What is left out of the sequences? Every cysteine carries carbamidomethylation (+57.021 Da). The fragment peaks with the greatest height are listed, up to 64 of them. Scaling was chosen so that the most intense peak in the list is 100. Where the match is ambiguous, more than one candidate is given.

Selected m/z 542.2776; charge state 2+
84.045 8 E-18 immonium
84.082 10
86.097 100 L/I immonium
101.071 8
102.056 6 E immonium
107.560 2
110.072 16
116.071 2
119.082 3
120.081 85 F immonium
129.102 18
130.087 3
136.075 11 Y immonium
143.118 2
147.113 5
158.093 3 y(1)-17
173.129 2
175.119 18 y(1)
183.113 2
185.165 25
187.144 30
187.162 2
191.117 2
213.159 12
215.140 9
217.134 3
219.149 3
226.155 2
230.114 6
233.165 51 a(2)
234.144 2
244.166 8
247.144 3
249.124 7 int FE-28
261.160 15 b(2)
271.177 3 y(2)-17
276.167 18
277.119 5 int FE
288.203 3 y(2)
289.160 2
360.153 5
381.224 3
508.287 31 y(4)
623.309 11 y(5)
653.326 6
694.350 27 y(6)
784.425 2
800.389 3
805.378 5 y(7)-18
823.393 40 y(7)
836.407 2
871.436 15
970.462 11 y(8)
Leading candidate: LFEADGYLR - near certain, 99%
Elemental formula: C50H74N12O15
Matched intensity: 65%
Backbone bonds with an ion: 7 of 8

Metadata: In terms of species, the sample is from Dreissena polymorpha. Peptides were produced with trypsin as the protease. Spectrometer: Q Exactive HF.